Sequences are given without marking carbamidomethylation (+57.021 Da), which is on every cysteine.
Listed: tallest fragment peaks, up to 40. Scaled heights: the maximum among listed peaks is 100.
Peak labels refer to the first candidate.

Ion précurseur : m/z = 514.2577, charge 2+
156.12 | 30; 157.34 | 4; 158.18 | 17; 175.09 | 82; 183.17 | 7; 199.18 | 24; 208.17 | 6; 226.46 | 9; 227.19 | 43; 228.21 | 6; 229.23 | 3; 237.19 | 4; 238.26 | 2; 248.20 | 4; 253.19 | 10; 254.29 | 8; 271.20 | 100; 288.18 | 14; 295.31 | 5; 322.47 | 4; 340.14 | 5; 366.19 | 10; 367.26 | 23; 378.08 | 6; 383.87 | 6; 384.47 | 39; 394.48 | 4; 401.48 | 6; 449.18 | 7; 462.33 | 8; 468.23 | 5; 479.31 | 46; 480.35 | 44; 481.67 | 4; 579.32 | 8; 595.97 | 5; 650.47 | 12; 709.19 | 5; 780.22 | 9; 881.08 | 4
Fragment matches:
y2+ +TK: 248.20
y5+ +FIA: 579.32
y6+ +A: 650.47
b1+ +(fo)-E: 158.18
b3+ +GY: 378.08
b4+ +A: 449.18
b6+ +FI: 709.19
b7+ +A: 780.22
Call: (fo)-EGYAFIATK (prob. 0.35); alternatively anything else (prob. 0.65)
Neutral mass: 1026.501 Da

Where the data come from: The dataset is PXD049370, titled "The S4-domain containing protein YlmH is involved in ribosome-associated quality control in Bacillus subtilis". Biological source: Bacillus subtilis subsp. subtilis str. 168. Experimental condition: strain: 168; material: cells; medium: LB; extract: anti-FLAG affinity pull-down, in-gel tryptic digest. Protease for the digest: trypsin. Spectra were acquired on Q Exactive Plus. Low-resolution MS/MS; allow 0.5 m/z on fragment masses.